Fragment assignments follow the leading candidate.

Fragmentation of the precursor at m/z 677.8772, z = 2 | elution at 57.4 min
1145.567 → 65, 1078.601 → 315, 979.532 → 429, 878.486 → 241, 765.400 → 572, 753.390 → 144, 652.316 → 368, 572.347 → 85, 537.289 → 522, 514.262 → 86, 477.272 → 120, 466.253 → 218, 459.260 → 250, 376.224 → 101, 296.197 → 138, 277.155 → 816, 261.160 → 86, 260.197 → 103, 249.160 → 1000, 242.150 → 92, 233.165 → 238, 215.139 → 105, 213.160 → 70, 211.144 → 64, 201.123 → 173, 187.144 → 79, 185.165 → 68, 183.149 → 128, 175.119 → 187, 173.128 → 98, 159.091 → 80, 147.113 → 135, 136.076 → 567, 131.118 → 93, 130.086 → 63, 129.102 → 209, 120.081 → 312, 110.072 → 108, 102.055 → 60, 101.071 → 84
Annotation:
- 175.119: y1
- 466.253: y4
- 537.289: y5
- 652.316: y6
- 765.400: y7
- 878.486: y8
- 979.532: y9
- 1078.601: y10
- 277.155: b2
- 376.224: b3
- 477.272: b4
- 459.260: b4-H2O
- 572.347: b5-H2O
- 249.160: a2
- 173.128: VT-CO internal
- 185.165: IV-CO internal
- 187.144: TI-CO internal
- 201.123: VT internal
- 213.160: IV internal
- 215.139: TI internal
- 110.072: immonium H
- 136.076: immonium Y
Rank 1: YIVTIIDAPGHR (secure, 99%)
Modified residues: none
Calculated monoisotopic mass: 1353.7405 Da
Bonds covered: 8 of 11
Neutral mass: 1353.740 Da

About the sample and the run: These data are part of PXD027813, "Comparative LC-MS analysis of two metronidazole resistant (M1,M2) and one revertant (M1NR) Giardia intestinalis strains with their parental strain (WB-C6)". The specimen is from Giardia lamblia ATCC 50803. The sample: material: trophozoite cells; medium: TYI-S-33; strain: WB-C6; genotype: parental, metronidazole sensitive. The proteins had been digested by trypsin. Which instrument and fragmentation? Q Exactive Plus and HCD.